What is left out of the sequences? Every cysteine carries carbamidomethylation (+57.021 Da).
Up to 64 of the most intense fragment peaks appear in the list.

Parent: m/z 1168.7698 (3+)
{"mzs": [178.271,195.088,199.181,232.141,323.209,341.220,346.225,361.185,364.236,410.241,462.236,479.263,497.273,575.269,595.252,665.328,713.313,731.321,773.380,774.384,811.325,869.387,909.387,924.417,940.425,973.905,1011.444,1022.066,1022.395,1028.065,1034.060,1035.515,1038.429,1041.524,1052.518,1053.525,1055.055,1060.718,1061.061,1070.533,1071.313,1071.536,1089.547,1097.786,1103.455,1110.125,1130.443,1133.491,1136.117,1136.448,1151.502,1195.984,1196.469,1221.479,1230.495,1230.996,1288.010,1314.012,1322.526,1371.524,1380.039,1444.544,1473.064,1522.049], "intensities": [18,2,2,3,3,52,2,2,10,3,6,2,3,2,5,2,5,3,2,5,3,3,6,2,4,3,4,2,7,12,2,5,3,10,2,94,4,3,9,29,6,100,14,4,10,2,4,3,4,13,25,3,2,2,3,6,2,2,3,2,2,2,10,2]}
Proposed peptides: no peptide assigned
Precursor neutral mass: 3503.288 Da

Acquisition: Organisms in this study: Saccharomyces cerevisiae and Homo sapiens. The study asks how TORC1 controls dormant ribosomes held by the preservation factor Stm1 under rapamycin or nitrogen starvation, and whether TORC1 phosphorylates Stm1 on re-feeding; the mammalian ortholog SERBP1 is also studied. The sample: extract: phosphopeptides (Fe(III)-IMAC enrichment). Acquisition instrument: Orbitrap Fusion Lumos.